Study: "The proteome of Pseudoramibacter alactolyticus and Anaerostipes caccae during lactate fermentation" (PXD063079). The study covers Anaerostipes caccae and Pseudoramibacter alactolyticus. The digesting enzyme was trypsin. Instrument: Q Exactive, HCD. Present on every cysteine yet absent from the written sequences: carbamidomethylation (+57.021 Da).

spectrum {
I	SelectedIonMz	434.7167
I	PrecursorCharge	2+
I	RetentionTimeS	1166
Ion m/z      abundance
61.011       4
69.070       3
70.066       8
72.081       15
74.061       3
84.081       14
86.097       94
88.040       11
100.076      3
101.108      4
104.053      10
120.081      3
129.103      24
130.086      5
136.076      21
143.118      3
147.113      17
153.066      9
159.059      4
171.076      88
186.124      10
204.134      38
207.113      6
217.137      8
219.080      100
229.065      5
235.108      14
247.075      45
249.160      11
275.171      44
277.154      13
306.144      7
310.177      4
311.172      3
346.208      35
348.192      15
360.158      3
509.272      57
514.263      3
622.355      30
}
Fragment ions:
m/z 147.113: y(1)+ +K
m/z 204.134: y(2)+ +G
m/z 275.171: y(3)+ +A
m/z 346.208: y(4)+ +A
m/z 509.272: y(5)+ +Y
m/z 622.355: y(6)+ +I
m/z 247.075: b(2)+ +DM
m/z 360.158: b(3)+ +I
m/z 129.103: y(1)-H2O+
m/z 130.086: y(1)-NH3+
m/z 186.124: y(2)-H2O+
m/z 229.065: b(2)-H2O+
m/z 88.040: a(1)+
m/z 219.080: a(2)+
m/z 207.113: internal YA-CO
m/z 235.108: internal YA
m/z 249.160: internal IY-CO
m/z 277.154: internal IY
m/z 306.144: internal YAA
m/z 348.192: internal IYA
m/z 84.081: K-NH3 immonium
m/z 86.097: L/I immonium
m/z 101.108: K immonium
m/z 104.053: M immonium
m/z 136.076: Y immonium
First choice: DMIYAAGK
Confidence in the match: confident, 99%
Molecular formula: C38H61N9O12S
Calculated monoisotopic mass: 867.4160 Da
Mass error: +3.2 ppm
Intensity explained: 80%
Cleavages seen: 6 of 7
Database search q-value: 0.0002
Protein: Uncharacterized protein (ANACAC_01344, B0MCQ2)
Position in protein: 225-232
Protein's organism: Anaerostipes caccae
Neutral mass: 867.419 Da
Residues whose order the peaks leave open: D1-M2